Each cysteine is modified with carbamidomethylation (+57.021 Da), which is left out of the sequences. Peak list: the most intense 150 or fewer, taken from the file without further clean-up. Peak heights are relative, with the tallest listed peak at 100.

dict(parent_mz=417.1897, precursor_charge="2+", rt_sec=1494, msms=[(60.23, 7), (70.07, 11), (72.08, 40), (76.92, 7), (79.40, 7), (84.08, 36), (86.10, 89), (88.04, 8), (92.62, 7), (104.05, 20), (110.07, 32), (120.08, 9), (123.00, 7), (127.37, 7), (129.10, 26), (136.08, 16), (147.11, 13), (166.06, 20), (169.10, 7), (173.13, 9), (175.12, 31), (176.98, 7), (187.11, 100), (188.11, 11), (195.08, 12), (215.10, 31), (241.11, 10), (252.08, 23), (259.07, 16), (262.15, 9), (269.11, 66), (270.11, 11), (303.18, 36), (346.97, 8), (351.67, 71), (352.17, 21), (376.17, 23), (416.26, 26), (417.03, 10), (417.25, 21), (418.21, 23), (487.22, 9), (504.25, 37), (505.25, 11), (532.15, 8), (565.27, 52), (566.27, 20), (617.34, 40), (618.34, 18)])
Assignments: 175.12 is y(1)+ +R | 303.18 is y(3)+ +AG | 565.27 is y(5)+ +FD | 351.67 is y(6)++ +H | 269.11 is b(2)+ +MH | 241.11 is a(2)+ | 88.04 is immonium D | 104.05 is immonium M | 110.07 is immonium H | 120.08 is immonium F | 270.11 is b(2)+ M+1 | 352.17 is y(6)++ M+1 | 566.27 is y(5)+ M+1
Ranking: {"MHFDAGR": "98%"}
PTMs: none
Precursor mass error: -0.2 ppm
Matched intensity: 34%
Bonds covered: 4 of 6
Taxon: Bacillus atrophaeus
Residues whose order the peaks leave open: F3-D4, A5-G6

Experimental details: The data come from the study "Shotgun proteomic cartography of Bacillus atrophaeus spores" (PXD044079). Species sampled: Bacillus atrophaeus ATCC 9372. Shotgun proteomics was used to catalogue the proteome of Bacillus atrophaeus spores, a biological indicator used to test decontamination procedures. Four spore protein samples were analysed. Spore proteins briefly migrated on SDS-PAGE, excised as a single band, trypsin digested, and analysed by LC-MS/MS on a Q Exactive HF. Recorded for this sample: strain: ATCC 9372; material: spores; extract: SDS-PAGE single band, trypsin digest. The protein sample was treated with trypsin for digestion. Which instrument? Q Exactive HF.